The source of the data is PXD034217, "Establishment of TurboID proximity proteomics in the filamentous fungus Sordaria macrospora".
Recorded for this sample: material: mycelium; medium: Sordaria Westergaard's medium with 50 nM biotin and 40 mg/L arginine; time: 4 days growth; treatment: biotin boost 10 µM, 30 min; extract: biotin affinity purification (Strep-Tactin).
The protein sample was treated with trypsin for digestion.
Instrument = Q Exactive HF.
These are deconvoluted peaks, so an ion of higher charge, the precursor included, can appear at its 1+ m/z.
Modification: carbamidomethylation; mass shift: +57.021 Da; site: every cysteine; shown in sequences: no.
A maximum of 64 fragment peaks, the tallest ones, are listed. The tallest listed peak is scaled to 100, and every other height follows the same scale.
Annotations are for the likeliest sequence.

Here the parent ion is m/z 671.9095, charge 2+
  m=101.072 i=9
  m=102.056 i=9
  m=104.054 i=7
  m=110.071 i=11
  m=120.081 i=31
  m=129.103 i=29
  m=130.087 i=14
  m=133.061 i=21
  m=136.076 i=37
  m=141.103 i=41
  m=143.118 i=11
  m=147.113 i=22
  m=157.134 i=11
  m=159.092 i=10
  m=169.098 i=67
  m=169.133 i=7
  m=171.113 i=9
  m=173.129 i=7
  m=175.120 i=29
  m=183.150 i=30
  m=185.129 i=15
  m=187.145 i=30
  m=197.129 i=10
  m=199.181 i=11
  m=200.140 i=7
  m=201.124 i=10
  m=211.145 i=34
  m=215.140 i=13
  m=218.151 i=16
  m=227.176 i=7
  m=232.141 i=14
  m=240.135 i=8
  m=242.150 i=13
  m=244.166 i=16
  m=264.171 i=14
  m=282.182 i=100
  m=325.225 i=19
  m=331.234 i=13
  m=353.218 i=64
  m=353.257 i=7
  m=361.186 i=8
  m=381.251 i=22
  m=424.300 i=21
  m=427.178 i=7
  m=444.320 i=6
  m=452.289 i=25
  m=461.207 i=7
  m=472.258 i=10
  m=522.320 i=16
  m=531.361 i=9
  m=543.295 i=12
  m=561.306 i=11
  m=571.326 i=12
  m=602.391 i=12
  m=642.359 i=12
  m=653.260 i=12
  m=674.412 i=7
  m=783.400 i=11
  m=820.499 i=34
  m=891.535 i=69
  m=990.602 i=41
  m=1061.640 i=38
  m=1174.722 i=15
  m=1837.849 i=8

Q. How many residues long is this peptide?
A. A total of 14 residues.

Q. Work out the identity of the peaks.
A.
120.081	imm. F
129.103	y1-H2O+
130.087	y1-NH3+
141.103	a2+
143.118	int. AV-CO
147.113	y1+
157.134	int. LA-CO
169.098	b2+
171.113	int. AV
183.150	int. PL-CO
185.129	int. LA
199.181	int. LI-CO
200.140	y2-H2O+
201.124	y2-NH3+
211.145	int. PL
218.151	y2+
227.176	int. LI
242.150	int. AVA
264.171	b3-H2O+
282.182	b3+
325.225	a4+
331.234	y3+
353.218	b4+
361.186	int. AFAA
381.251	int. PLAV
444.320	y4+
452.289	b5+
522.320	y11-H2O++
602.391	y6+
820.499	y8+
891.535	y9+
990.602	y10+
1061.640	y11+
1174.722	y12+

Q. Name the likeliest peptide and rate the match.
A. APLAVAFAASLIAK (confidence 99%)

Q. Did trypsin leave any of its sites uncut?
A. No missed cleavages.